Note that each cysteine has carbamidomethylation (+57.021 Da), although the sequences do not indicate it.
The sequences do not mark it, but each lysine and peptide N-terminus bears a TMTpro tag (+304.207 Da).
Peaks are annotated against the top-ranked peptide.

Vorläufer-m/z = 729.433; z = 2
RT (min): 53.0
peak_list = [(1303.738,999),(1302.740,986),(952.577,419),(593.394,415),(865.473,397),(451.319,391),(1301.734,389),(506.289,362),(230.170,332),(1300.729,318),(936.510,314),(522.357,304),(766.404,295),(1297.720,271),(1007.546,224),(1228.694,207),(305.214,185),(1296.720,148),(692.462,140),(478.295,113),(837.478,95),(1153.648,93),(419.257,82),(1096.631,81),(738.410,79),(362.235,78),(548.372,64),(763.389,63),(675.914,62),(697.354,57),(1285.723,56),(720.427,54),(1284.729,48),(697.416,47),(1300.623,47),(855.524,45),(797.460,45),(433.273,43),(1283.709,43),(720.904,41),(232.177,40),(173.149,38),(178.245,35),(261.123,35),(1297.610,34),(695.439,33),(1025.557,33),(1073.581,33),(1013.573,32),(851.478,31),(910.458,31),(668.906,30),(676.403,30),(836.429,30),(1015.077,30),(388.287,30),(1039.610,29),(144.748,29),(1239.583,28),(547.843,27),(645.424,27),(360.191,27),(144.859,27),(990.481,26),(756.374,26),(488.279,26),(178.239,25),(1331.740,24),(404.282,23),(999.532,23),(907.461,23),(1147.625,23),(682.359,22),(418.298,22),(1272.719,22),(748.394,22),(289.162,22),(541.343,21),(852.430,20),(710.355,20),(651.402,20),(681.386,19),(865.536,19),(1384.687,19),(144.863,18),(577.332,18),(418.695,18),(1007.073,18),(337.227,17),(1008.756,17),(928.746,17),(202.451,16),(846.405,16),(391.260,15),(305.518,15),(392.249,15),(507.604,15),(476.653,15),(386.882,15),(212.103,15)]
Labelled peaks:
y1+	451.32
y2+	522.36
y3+	593.39
y4+	692.46
y5+	855.52
y6+	952.58
y7+	1039.61
y8+	1096.63
b1+	362.24
b2+	419.26
b3+	506.29
b5+	766.40
b6+	865.47
b7+	936.51
b8+	1007.55
b3-H2O+	488.28
b5-H2O+	748.39
a2+	391.26
a3+	478.30
a5+	738.41
a6+	837.48
prec-H2O++	720.43
internal PYV	360.19
whole tag	305.21
Possible sequences:
  GGSPYVAAK	99%
PTMs: only the fixed ones | Chemical formula: C54[13C]14H110N12[15N]4O18 | Calculated mass: 1456.8535 Da | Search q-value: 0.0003 | Protein: DnaJ homolog subfamily C member 15 (DNAJC15, Q9Y5T4) | Residues: 128-136 | Taxon: Homo sapiens | Order taken from the database: none

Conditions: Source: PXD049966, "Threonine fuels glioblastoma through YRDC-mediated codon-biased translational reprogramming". Derived from Homo sapiens. Conditions of this sample: strain: GSC456; material: glioblastoma stem cells; health: glioblastoma; fraction: 04. Protease: trypsin. Fragmentation by HCD; spectra measured on Orbitrap Fusion Lumos.